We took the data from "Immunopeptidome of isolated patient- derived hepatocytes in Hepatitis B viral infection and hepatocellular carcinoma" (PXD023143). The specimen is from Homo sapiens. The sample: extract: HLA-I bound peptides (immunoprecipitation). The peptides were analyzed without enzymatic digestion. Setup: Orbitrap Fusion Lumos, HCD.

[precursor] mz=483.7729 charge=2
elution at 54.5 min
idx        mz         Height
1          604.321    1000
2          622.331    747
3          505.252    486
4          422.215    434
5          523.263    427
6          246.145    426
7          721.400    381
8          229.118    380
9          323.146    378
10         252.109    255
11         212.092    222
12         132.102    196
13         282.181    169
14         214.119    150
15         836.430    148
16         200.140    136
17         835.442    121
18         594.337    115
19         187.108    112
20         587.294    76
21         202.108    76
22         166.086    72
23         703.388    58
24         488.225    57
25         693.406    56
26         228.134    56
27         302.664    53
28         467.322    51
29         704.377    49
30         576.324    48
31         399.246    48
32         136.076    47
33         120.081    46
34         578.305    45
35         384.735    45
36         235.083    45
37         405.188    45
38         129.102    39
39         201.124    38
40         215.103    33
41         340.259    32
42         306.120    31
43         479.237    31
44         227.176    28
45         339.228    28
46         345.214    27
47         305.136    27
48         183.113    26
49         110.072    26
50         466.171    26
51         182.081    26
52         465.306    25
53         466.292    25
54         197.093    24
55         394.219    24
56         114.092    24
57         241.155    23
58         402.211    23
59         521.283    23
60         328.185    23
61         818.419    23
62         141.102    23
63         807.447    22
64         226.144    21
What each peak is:
132.102: y1 +I
246.145: y2 +N
345.214: y3 +V
252.109: b2 +NH
323.146: b3 +A
422.215: b4 +V
523.263: b5 +T
622.331: b6 +V
721.400: b7 +V
835.442: b8 +N
114.092: y1-H2O
228.134: y2-H2O
229.118: y2-NH3
328.185: y3-NH3
235.083: b2-NH3
305.136: b3-H2O
306.120: b3-NH3
405.188: b4-NH3
505.252: b5-H2O
604.321: b6-H2O
302.664: b6-H2O++
703.388: b7-H2O
704.377: b7-NH3
818.419: b8-NH3
394.219: a4
594.337: a6
693.406: a7
807.447: a8
183.113: internal VT-H2O
201.124: internal VT
214.119: internal VN
110.072: H immonium
Suggested sequence: NHAVTVVNI (0.99)
Theoretical neutral mass: 965.5294 Da
Intensity explained: 77%
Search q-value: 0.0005
Protein: Zinc finger protein 106 (ZNF106, Q9H2Y7)
Position in protein: 1740-1748
Species: Homo sapiens
Measured neutral mass: 965.531 Da
Order taken from the database: N1-H2